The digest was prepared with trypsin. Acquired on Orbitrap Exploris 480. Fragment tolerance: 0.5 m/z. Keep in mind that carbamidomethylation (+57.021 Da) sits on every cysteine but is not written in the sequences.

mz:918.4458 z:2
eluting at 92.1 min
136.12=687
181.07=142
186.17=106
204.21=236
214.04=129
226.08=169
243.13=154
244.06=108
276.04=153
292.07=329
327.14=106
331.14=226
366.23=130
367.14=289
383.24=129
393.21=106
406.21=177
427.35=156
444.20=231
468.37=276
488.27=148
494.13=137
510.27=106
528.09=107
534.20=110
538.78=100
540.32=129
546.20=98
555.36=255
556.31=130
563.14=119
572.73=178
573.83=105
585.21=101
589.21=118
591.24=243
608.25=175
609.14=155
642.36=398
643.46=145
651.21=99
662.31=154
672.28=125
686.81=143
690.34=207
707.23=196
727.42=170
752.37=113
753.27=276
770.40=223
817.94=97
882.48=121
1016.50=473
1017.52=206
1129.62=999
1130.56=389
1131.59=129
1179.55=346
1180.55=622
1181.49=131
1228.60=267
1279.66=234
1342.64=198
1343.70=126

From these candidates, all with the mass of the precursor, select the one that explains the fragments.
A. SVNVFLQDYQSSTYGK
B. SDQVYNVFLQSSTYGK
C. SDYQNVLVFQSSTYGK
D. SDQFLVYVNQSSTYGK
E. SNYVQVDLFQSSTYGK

Answer: C (SDYQNVLVFQSSTYGK). Matched fragment ions of the b and y series: 7 for A, 10 for B, 15 for C, 11 for D and 8 for E.

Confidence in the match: confident
Peak assignments:
136.12  immonium Y
186.17  y2-H2O+
204.21  y2+
366.23  b3+
367.14  y3+
468.37  y4+
494.13  b4+
555.36  y5+
591.24  b5-NH3+
608.25  b5+
642.36  y6+
643.46  y6+ iso1
690.34  b6-NH3+
707.23  b6+
752.37  y7-H2O+
770.40  y7+
1016.50  y9+
1017.52  y9+ iso1
1129.62  y10+
1130.56  y10+ iso1
1228.60  y11+
1342.64  y12+
1343.70  y12+ iso1